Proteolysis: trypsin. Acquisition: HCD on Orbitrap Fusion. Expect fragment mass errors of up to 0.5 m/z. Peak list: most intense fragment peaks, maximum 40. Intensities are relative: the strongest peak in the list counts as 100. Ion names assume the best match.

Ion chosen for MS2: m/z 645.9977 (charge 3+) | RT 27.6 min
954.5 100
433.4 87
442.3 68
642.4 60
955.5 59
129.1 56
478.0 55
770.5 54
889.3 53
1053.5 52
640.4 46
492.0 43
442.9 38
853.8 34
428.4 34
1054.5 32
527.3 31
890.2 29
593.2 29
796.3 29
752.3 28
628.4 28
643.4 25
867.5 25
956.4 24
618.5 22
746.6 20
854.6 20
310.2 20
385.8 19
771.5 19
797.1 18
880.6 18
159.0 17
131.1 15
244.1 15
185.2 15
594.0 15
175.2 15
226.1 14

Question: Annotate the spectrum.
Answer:
mz,ion
310.2,y2
752.3,y6
867.5,y7
954.5,y8
478.0,y8(2+)
1053.5,y9
642.4,b6
770.5,b7
385.8,b7(2+)
442.3,b8(2+)
492.0,b9(2+)
593.2,b11(2+)
628.4,b12(2+)
129.1,y1-18
433.4,b8-18(2+)
527.3,b5 or y9(2+)
640.4,parent-18(3+)
643.4,b6+i
771.5,b7+i
955.5,y8+i
1054.5,y9+i

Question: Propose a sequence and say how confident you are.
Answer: AREGLDKLVSDANEQYK - 0.99

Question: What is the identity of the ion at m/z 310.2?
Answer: m/z 310.2 is y2: the last 2 residues (YK), charge 1+.